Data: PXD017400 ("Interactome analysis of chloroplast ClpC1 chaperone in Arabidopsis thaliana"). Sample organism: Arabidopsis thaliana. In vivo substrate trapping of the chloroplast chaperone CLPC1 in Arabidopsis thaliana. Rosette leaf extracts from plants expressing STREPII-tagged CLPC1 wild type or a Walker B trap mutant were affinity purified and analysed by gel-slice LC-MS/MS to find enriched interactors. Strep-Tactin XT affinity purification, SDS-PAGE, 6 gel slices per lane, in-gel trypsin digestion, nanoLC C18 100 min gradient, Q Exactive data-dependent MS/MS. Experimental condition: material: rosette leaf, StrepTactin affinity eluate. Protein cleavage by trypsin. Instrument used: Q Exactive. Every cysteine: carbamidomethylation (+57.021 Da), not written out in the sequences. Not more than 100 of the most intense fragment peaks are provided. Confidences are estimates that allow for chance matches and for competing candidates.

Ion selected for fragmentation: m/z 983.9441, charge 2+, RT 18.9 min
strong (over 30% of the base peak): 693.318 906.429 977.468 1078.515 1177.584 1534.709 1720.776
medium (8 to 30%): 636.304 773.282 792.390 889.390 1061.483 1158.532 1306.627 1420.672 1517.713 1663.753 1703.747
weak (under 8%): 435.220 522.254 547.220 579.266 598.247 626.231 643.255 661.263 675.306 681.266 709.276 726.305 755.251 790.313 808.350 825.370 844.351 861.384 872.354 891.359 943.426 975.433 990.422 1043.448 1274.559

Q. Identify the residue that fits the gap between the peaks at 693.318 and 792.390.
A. Observed 99.072, residue mass 99.068, matched to valine (V).

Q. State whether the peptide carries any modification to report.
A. Yes. To report: oxidation on M1.

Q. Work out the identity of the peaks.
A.
m/z 435.220: y4
m/z 522.254: y5
m/z 693.318: y8
m/z 792.390: y9
m/z 906.429: y10
m/z 977.468: y11
m/z 1078.515: y12
m/z 1177.584: y13
m/z 1306.627: y14
m/z 1420.672: y15
m/z 1534.709: y16
m/z 1663.753: y17
m/z 1720.776: y18
m/z 547.220: b5
m/z 661.263: b6
m/z 790.313: b7
m/z 990.422: b9
m/z 675.306: y8-H2O
m/z 1061.483: y12-NH3
m/z 1703.747: y18-NH3
m/z 643.255: b6-H2O
m/z 726.305: b7-CH4SO
m/z 773.282: b7-NH3
m/z 872.354: b8-NH3
m/z 1043.448: b10-H2O
m/z 975.433: precursor-NH3^2

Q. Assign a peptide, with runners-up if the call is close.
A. M[+15.9949]VGENNEVTANVGGGSSSNK (confident, 99%)